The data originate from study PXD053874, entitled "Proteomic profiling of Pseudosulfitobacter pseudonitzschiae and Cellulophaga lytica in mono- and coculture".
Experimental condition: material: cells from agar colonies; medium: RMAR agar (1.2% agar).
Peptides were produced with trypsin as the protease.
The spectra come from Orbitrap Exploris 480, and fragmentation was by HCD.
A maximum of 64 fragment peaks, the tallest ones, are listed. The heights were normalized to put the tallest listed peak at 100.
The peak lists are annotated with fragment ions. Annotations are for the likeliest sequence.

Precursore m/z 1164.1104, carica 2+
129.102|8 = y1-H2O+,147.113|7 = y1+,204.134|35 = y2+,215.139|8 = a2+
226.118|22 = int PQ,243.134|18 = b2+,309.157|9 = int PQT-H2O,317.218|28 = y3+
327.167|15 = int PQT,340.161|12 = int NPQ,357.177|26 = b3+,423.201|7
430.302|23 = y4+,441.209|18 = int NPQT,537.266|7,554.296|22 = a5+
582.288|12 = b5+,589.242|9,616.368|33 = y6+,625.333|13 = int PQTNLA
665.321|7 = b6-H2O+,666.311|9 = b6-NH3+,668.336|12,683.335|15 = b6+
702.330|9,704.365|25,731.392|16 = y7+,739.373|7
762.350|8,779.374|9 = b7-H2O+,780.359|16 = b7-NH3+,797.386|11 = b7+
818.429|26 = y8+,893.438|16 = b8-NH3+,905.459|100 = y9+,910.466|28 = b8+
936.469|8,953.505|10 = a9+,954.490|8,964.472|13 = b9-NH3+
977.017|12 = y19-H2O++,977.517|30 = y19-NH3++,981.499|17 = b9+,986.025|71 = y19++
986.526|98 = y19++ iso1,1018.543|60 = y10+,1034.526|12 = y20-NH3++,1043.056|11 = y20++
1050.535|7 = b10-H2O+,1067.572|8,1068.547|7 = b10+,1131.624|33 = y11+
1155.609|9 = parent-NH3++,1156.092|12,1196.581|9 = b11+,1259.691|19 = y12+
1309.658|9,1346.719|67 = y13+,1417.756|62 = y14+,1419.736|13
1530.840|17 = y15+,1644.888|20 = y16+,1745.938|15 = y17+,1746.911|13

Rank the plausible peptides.
LENPQTNLASQIISSDGELLGK, 0.99

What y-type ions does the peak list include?
y1, y2, y3, y4, y6, y7, y8, y9, y10, y11, y12, y13, y14, y15, y16, y17, y19 and y20.

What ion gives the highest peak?
The peak at m/z 905.459 is y9+: the last 9 residues (SSDGELLGK), charge 1+.

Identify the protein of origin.
Peptidoglycan glycosyltransferase (Celly_1413, F0RHX6, Cellulophaga lytica), residues 52 to 73.

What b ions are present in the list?
b2, b3, b5, b6, b7, b8, b9, b10 and b11.